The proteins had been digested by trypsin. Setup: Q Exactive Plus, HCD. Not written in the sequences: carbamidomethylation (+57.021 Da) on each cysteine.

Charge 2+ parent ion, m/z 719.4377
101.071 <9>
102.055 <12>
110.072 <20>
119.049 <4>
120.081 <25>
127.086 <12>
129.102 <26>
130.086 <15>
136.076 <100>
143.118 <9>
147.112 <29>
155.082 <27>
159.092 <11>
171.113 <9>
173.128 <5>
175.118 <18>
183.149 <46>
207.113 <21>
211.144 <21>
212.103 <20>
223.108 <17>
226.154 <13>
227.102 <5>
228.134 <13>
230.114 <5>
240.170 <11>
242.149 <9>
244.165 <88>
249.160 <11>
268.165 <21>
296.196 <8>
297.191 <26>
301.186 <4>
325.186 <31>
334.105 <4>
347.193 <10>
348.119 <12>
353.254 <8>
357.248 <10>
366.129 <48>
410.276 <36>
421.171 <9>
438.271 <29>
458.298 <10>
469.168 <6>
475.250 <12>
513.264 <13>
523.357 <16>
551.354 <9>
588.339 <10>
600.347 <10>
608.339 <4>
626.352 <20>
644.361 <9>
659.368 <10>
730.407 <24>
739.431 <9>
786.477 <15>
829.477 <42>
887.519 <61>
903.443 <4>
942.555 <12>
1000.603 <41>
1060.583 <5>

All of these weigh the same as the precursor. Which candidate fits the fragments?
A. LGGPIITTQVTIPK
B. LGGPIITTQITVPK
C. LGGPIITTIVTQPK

It is A, LGGPIITTQVTIPK. Count of matched b and y ions: 12 for A, 10 for B and 10 for C.

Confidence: secure, 99%
Peak annotations:
m/z 101.071: imm. Q
m/z 129.102: y(1)-H2O
m/z 130.086: y(1)-NH3
m/z 143.118: a(2)
m/z 147.112: y(1)
m/z 171.113: b(2)
m/z 212.103: int(GGP)
m/z 226.154: y(2)-H2O
m/z 228.134: b(3)
m/z 244.165: y(2)
m/z 268.165: int(GPI)
m/z 297.191: a(4)
m/z 325.186: b(4)
m/z 357.248: y(3)
m/z 410.276: a(5)
m/z 438.271: b(5)
m/z 458.298: y(4)
m/z 523.357: a(6)
m/z 551.354: b(6)
m/z 786.477: y(7)
m/z 887.519: y(8)
m/z 1000.603: y(9)